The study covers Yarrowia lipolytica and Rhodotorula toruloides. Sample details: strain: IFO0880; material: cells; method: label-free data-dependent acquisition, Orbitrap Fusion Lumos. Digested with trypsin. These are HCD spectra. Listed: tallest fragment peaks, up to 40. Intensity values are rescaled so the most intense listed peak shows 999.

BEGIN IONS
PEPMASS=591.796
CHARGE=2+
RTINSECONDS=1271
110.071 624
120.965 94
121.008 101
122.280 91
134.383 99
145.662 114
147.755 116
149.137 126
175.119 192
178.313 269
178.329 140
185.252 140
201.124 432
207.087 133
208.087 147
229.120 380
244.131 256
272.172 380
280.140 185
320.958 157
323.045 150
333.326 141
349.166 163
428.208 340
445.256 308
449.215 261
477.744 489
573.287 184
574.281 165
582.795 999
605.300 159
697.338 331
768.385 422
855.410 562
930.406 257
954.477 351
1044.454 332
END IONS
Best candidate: EVVSAHDGVNR [very strong, 99%]
Modified residues: none
Chemical formula: C48H79N17O18
Calculated mass: 1181.5789 Da
Explained intensity: 59%
Bond coverage: 6 of 10
Fragment annotation: Imm-H 110.07, y1 175.12, a2 201.12, b2 229.12, y6^2+ 349.17, y8^2+ 428.21, y4 445.26, y9^2+ 477.74, precursor-H2O^2+ 582.80, b6-H2O 605.30, y6 697.34, y7 768.39, y8 855.41, y9 954.48